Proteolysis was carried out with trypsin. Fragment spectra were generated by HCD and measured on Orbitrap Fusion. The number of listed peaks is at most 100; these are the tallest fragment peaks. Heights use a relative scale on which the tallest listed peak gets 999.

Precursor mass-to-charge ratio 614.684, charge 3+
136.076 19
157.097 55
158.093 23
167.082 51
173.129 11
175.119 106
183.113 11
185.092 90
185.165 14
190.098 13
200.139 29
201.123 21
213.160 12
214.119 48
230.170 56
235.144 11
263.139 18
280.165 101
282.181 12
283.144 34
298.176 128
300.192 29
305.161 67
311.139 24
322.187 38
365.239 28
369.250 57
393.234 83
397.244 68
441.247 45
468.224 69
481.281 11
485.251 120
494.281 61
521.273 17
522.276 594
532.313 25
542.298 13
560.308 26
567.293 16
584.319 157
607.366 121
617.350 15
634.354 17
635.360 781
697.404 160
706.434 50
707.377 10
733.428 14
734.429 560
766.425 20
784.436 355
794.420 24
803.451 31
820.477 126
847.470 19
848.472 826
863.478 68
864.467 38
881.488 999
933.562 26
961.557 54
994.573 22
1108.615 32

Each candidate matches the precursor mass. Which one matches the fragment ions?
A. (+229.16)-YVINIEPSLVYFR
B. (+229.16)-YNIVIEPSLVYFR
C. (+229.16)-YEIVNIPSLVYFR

C
Matches (b and y ions) = 10 for A, 10 for B and 16 for C.

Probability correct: 0.99
Peaks accounted for: 175.119 = y1 +R | 322.187 = y2 +F | 485.251 = y3 +Y | 584.319 = y4 +V | 697.404 = y5 +L | 784.436 = y6 +S | 881.488 = y7 +P | 441.247 = y7^2 | 994.573 = y8 +I | 1108.615 = y9 +N | 393.234 = b1 +(+229.16)-Y | 522.276 = b2 +E | 635.360 = b3 +I | 734.429 = b4 +V | 848.472 = b5 +N | 961.557 = b6 +I | 158.093 = y1-NH3 | 305.161 = y2-NH3 | 468.224 = y3-NH3 | 567.293 = y4-NH3 | 766.425 = y6-H2O | 863.478 = y7-H2O | 864.467 = y7-NH3 | 617.350 = b3-H2O | 365.239 = a1 | 494.281 = a2 | 607.366 = a3 | 706.434 = a4 | 820.477 = a5 | 933.562 = a6 | 157.097 = PS-CO internal | 167.082 = PS-H2O internal | 173.129 = SL-CO internal | 183.113 = SL-H2O internal | 185.092 = PS internal | 185.165 = IV-CO internal | 201.123 = SL internal | 213.160 = IV internal | 214.119 = VN internal | 235.144 = VY-CO internal | 263.139 = VY internal | 280.165 = IPS-H2O internal | 282.181 = SLV-H2O internal | 283.144 = YF-CO internal | 298.176 = IPS internal | 300.192 = SLV internal | 311.139 = YF internal | 397.244 = PSLV internal | 560.308 = PSLVY internal | 707.377 = PSLVYF internal | 136.076 = imm(Y) | 230.170 = tag ion